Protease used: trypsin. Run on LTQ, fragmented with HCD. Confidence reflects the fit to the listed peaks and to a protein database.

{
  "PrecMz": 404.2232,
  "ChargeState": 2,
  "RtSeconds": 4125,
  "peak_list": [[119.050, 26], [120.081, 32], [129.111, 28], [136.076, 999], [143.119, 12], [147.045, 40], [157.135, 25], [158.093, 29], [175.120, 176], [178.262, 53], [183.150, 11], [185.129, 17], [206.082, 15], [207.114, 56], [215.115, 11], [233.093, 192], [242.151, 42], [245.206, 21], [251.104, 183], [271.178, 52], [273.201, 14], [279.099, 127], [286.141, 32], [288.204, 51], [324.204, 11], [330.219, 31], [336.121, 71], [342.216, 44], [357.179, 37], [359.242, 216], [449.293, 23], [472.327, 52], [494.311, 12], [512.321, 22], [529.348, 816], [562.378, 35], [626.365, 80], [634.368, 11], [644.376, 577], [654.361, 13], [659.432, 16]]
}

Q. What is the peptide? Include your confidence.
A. YDGLAIR, probability 99%

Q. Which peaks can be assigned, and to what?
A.
y1: 175.120
y2: 288.204
y3: 359.242
y4: 472.327
y5: 529.348
y6: 644.376
b2: 279.099
b3: 336.121
y1-NH3: 158.093
y2-NH3: 271.178
y3-NH3: 342.216
y5-NH3: 512.321
y6-H2O: 626.365
a2: 251.104
internal LA-CO: 157.135
internal LA: 185.129
internal GLA: 242.151
internal DGL: 286.141
internal DGLA: 357.179
Y immonium: 136.076

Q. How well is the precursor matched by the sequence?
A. The mass error is +4.0 ppm, as the calculated m/z is 404.2216.